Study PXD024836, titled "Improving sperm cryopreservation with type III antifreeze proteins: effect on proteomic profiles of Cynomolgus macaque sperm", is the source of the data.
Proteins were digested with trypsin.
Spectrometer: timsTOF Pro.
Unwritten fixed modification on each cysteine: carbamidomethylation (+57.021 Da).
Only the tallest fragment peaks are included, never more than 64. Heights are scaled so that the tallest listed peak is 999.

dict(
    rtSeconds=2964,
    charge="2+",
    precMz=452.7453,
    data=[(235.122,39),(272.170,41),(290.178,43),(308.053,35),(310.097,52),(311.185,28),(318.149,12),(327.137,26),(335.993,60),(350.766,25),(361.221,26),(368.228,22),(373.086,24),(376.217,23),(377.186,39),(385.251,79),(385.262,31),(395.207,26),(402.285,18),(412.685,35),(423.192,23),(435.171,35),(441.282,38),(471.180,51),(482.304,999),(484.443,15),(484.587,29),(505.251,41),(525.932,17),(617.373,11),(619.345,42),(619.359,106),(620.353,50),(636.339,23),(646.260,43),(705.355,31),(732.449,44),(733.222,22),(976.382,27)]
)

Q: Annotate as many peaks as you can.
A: 272.170: y2, 385.251: y3, 482.304: y4, 619.359: y5, 732.449: y6, 423.192: b4, 368.228: y3-NH3

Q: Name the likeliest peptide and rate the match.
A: DGLHPLPR
Probability: 90%

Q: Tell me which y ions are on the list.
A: y2, y3, y4, y5 and y6.

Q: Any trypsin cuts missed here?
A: No.

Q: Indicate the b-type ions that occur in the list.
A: b4.